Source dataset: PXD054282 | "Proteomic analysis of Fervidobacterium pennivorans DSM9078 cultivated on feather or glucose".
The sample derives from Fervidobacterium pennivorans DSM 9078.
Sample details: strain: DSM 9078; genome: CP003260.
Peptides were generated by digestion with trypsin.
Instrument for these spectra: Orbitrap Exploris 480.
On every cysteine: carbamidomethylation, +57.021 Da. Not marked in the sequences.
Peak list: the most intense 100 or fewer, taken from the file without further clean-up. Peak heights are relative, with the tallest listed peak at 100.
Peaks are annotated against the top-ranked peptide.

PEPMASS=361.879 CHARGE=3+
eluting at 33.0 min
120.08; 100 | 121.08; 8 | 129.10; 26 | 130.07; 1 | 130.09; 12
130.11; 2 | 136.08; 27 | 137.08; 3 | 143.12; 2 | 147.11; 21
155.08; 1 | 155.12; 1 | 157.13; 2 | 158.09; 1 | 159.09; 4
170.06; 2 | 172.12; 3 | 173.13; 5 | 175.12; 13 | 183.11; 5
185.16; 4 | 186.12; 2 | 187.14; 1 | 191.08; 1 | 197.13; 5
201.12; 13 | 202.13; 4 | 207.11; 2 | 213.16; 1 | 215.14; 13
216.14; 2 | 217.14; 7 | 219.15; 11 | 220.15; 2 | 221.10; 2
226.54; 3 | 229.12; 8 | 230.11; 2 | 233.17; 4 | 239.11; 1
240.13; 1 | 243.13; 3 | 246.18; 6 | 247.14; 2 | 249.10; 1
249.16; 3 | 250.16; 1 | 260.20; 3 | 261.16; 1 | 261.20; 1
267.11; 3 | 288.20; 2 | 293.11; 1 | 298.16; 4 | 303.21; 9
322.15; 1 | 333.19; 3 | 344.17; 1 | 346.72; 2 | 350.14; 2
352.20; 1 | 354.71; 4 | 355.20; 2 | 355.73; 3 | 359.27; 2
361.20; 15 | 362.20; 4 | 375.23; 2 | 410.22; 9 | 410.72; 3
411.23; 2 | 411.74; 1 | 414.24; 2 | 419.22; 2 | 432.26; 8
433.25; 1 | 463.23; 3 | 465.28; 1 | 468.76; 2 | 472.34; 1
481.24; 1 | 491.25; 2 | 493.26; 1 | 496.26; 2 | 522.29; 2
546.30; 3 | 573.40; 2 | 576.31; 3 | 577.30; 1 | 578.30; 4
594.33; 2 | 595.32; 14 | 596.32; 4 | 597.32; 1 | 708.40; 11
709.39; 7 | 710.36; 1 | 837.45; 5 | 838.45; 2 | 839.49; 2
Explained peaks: 147.11 -> y1 +K; 246.18 -> y2 +V; 359.27 -> y3 +I; 472.34 -> y4 +L; 573.40 -> y5 +T; 355.73 -> y6²⁺ +H; 839.49 -> y7 +E; 129.10 -> y1-H2O; 130.09 -> y1-NH3; 346.72 -> y6-H2O²⁺; 217.14 -> a2; 130.11 -> y1-H2O iso1
Assignment: MIEHTLIVK, probability 90%
Chemical formula: C49H86N12O13S; Calculated mass: 1082.6158 Da; Bonds covered: 7 of 8; Order not fixed by the main ion series: M1-I2